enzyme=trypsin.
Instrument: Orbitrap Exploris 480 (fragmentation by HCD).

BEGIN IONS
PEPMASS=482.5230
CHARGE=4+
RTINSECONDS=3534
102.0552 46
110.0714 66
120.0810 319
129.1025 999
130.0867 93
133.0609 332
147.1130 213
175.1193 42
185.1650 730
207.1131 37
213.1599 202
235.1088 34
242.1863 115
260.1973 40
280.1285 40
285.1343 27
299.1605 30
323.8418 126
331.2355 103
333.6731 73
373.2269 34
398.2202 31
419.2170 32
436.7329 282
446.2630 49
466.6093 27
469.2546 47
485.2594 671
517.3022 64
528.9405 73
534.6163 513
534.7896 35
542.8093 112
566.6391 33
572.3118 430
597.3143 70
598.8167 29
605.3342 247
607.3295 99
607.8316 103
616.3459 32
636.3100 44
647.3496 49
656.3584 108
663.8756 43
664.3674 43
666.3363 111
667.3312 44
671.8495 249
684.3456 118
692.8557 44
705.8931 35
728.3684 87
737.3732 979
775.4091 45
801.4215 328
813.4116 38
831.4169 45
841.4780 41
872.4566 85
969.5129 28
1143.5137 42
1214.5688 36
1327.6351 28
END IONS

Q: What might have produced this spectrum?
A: LVIKMEESRPGAVADALK (high)

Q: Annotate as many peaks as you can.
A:
102.0552 imm. E
129.1025 y1-H2O
130.0867 y1-NH3
147.1130 y1
185.1650 a2
213.1599 b2
242.1863 y2-H2O
260.1973 y2
331.2355 y3
373.2269 int(IKM)
446.2630 y4
517.3022 y5
534.6163 y15^3
542.8093 y11^2
572.3118 y16^3
598.8167 y12-NH3^2
605.3342 y17^3
607.3295 y12^2
607.8316 y12^2 iso1
647.3496 b12-H2O^2
656.3584 b12^2
671.8495 y13^2
705.8931 b13^2
728.3684 y14-H2O^2
737.3732 y14^2
801.4215 y15^2
841.4780 y9

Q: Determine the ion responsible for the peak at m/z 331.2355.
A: At m/z 331.2355: y3, corresponding to the last 3 residues (ALK), charge 1+.

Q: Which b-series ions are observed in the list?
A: b2, b12 and b13.